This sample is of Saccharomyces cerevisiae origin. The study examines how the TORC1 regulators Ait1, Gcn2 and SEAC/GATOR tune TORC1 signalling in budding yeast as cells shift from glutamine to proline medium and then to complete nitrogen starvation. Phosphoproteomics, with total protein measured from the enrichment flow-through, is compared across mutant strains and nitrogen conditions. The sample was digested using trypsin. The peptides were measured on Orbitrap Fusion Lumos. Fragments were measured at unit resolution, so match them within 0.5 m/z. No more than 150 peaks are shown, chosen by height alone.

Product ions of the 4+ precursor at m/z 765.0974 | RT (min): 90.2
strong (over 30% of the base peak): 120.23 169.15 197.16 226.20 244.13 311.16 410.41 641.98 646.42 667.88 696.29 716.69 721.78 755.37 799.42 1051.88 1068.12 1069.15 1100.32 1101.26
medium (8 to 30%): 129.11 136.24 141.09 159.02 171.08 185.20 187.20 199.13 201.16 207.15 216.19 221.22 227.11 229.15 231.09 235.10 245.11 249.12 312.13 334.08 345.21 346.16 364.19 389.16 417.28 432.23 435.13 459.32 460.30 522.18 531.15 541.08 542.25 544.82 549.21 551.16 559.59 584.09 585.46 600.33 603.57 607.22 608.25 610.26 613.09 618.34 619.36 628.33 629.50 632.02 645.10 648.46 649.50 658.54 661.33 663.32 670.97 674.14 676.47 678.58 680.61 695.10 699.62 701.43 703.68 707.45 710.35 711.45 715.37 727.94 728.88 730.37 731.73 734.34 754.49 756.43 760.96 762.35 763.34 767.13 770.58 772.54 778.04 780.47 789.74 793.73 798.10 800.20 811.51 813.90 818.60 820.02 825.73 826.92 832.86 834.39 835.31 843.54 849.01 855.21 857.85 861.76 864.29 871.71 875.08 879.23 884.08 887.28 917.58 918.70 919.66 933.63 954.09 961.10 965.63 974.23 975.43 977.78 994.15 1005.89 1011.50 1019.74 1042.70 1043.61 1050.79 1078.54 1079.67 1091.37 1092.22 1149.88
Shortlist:
#1 ADFTNNPVNGYNESDHGRM[Oxidation]S[Phospho]PVLTTPK, 0.75
#2 ADFTNNPVNGYNES[Phospho]DHGRM[Oxidation]SPVLTTPK, 0.25
Protein match: DBF2 kinase activator protein MOB1 (MOB1, P40484)
Matched peaks, assuming the first: y2 (244.13); y7 (755.37); y11++ (641.98); b19++ (1068.12); y19++ (1100.32); y2-H2O (226.20); Imm-F (120.23); y3 (345.21); y14++ (811.51); y7 isotope (756.43); b3 (334.08); b4 (435.13); b15++ (820.02); a2 (159.02); b5 (549.21)